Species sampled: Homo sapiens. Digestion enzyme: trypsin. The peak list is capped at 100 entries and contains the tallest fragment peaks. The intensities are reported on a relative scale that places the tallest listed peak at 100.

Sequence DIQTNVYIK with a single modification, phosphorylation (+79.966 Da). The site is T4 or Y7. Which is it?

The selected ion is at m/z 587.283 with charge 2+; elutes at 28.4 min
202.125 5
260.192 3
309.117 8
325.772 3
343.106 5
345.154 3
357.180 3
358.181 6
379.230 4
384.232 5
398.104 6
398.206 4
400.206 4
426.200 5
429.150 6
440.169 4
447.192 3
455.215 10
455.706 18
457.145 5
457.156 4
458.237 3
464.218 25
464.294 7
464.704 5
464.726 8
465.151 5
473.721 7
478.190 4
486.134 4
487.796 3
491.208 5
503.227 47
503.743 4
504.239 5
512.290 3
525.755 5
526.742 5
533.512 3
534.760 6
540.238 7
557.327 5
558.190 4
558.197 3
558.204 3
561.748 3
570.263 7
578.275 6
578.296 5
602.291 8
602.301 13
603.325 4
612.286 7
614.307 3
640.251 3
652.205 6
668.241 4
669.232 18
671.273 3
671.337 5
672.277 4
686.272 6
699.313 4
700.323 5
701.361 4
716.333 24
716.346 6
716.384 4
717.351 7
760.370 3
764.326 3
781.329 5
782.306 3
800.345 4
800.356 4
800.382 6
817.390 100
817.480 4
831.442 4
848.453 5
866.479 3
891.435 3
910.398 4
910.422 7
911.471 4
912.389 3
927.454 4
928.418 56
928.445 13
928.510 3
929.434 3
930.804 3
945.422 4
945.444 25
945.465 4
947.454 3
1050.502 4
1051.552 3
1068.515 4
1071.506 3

Y7 bears the modification, and the peptide is DIQTNVY(+79.97)IK. With the modification on Y7 there is a fit to y3 at 503.227, y4 at 602.291 and y5 at 716.333; with it on T4 there is not.

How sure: very high, 99%
Ions assigned:
  260.19 y2
  503.23 y3
  602.29 y4
  716.33 y5
  817.39 y6
  945.44 y7
  357.18 b3
  671.34 b6
  699.31 y5-NH3
  800.36 y6-NH3
  928.42 y7-NH3
  464.22 y7-H2O²⁺
  464.70 y7-NH3²⁺
  578.28 p-H2O²⁺
  343.11 internal VY(+79.97)
  457.15 internal NVY(+79.97)
  558.20 internal TNVY(+79.97)